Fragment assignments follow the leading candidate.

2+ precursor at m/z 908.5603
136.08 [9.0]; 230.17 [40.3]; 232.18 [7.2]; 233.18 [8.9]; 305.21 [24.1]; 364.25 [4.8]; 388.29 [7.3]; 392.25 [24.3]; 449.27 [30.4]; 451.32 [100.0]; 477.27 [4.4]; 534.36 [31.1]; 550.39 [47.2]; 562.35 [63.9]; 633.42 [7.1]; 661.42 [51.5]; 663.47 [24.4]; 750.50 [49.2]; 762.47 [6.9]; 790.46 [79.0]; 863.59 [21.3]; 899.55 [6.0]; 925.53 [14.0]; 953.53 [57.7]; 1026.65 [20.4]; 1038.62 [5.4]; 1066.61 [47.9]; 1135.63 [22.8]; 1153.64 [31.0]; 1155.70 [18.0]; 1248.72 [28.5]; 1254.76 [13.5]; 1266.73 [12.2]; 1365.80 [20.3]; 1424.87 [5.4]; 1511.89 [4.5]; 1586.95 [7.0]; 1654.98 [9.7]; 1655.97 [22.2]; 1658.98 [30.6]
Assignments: {"451.32": "y1", "550.39": "y2", "663.47": "y3", "750.50": "y4", "863.59": "y5", "1026.65": "y6", "1155.70": "y7", "1254.76": "y8", "1424.87": "y10", "392.25": "b1", "449.27": "b2", "562.35": "b3", "661.42": "b4", "790.46": "b5", "953.53": "b6", "1066.61": "b7", "1153.64": "b8", "1266.73": "b9", "1365.80": "b10", "1135.63": "b8-18", "1248.72": "b9-18", "364.25": "a1", "534.36": "a3", "633.42": "a4", "762.47": "a5", "925.53": "a6", "1038.62": "a7", "899.55": "precursor-18^2", "136.08": "immonium Y", "305.21": "tag ion"}
Match: (tmtpro)-SGIVEYLSLVK(tmtpro), 99%
Modifications: a TMTpro tag on the N-terminus and a TMTpro tag on K11
Molecular formula: C72[13C]14H144N14[15N]4O23
Calculated mass: 1815.1003 Da
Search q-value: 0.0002
Protein match: DNA primase small subunit (PRIM1, P49642)
Location: 183-193
Organism: Homo sapiens
Measured neutral mass: 1815.106 Da
Order not shown by the fragments: none

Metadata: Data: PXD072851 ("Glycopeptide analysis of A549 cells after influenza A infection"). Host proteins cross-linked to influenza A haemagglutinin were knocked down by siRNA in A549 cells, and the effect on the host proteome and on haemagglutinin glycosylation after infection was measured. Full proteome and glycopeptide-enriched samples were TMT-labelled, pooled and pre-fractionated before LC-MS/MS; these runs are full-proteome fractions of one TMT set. Conditions of this sample: organism: Homo sapiens; influenza A virus; strain: A549; material: cells; fraction: F13. The proteins had been digested by trypsin. The data were collected using HCD fragmentation.